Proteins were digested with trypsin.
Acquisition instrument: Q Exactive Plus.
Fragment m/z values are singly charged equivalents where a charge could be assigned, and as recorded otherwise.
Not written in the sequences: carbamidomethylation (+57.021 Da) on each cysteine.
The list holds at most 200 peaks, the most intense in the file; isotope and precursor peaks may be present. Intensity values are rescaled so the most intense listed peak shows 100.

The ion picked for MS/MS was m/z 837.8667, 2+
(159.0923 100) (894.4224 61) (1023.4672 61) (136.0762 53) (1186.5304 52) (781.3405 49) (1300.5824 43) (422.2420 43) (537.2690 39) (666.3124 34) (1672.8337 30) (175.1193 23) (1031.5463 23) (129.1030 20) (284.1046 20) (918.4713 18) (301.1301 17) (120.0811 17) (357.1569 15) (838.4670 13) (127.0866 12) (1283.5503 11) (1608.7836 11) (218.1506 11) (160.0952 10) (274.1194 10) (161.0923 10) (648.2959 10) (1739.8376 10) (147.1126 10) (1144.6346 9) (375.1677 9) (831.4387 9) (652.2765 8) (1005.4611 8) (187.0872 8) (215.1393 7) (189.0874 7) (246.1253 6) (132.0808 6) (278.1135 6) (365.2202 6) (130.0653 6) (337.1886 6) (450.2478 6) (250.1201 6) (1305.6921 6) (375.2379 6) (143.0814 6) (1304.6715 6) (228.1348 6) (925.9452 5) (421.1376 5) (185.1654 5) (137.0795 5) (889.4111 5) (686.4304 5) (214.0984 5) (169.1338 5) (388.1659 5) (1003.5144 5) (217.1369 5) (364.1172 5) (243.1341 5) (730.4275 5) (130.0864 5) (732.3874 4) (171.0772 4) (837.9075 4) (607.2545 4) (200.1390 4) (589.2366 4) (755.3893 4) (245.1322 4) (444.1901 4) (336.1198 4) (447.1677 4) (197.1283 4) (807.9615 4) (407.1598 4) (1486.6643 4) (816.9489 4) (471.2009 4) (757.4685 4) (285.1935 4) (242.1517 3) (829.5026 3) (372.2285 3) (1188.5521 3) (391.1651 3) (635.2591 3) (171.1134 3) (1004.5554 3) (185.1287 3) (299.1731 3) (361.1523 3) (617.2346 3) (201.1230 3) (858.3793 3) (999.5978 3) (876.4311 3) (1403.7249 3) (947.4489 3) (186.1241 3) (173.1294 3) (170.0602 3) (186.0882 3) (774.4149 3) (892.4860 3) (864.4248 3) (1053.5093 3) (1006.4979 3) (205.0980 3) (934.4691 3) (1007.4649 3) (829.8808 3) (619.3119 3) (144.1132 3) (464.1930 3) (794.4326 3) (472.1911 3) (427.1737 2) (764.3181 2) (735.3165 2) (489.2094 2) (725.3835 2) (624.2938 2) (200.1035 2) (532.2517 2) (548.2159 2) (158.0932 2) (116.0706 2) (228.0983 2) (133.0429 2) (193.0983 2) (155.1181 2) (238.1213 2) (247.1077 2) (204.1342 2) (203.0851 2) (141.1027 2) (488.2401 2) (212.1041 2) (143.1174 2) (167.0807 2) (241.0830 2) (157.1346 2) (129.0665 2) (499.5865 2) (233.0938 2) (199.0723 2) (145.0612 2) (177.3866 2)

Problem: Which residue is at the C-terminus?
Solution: Residue: lysine (K).

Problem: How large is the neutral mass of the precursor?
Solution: Taking the proton mass 1.00728 off the m/z and then multiplying by 2 gives 1673.719 Da.

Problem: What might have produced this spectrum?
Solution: TSWNYELDEN[Deamidated]GFAK (confidence 99%)

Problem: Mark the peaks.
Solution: 120.0811 [Imm-F]; 129.1030 [y1-H2O+]; 130.0864 [y1-NH3+]; 136.0762 [Imm-Y]; 137.0795 [Imm-Y M+1]; 147.1126 [y1+]; 159.0923 [Imm-W]; 160.0952 [Imm-W M+1]; 161.0923 [a2+]; 171.0772 [b2-H2O+]; 189.0874 [b2+]; 200.1390 [y2-H2O+]; 201.1230 [y2-NH3+]; 205.0980 [internal-GF]; 215.1393 [internal-EL-CO]; 218.1506 [y2+]; 243.1341 [internal-EL]; 246.1253 [internal-SW-CO]; 250.1201 [internal-NY-CO]; 274.1194 [internal-SW]; 278.1135 [internal-NY]; 301.1301 [internal-WN]; 357.1569 [b3-H2O+]; 365.2202 [y3+]; 375.1677 [b3+]; 388.1659 [internal-SWN]; 391.1651 [internal-N[Deamidated]GFA]; 407.1598 [internal-NYE]; 422.2420 [y4+]; 464.1930 [internal-WNY]; 471.2009 [b4-H2O+]; 489.2094 [b4+]; 537.2690 [y5+]; 648.2959 [y6-H2O+]; 652.2765 [b5+]; 666.3124 [y6+]; 735.3165 [y12-NH3++]; 764.3181 [y7-NH3+]; 781.3405 [y7+]; 894.4224 [y8+]; 1005.4611 [y9-H2O+]; 1023.4672 [y9+]; 1186.5304 [y10+]; 1283.5503 [y11-NH3+]; 1300.5824 [y11+]; 1486.6643 [y12+]

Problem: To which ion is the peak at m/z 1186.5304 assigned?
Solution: Peak m/z 1186.5304 -> y10+: the last 10 residues (YELDENGFAK), charge 1+.

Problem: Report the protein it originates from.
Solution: Formate dehydrogenase-N subunit alpha (fdnG, A0AA42R2M9), residues 336 to 349; it is shared, with other genes numbering 1.

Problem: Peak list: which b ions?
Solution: b2, b3, b4 and b5.